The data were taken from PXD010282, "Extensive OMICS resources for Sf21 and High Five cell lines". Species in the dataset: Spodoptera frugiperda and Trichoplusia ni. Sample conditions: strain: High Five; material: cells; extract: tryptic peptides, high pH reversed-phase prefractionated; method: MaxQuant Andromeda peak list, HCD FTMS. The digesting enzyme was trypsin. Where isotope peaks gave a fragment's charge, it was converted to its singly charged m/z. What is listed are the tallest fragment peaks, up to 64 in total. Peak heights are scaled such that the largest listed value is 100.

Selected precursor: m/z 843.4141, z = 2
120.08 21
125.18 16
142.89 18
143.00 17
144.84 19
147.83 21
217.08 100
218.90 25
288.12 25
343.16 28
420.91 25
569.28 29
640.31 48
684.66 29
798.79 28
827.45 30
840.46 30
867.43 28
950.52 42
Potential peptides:
1) DTLNDIFNLAQFM[Oxidation]K (90%)
PTMs: oxidation on M13
Explained intensity: 44%
Bond coverage: 4 of 13
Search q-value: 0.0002
Precursor neutral mass: 1684.814 Da
Order not fixed by the main ion series: D1-T2, L3-F7, N8-L9, Q11-K14
Peak identities:
120.08 21 imm. F
125.18 16 ?
142.89 18 ?
143.00 17 ?
144.84 19 ?
147.83 21 ?
217.08 100 b2
218.90 25 ?
288.12 25 ?
343.16 28 internal-LND
420.91 25 ?
569.28 29 y4
640.31 48 y5
684.66 29 ?
798.79 28 ?
827.45 30 ?
840.46 30 ?
867.43 28 y7
950.52 42 ?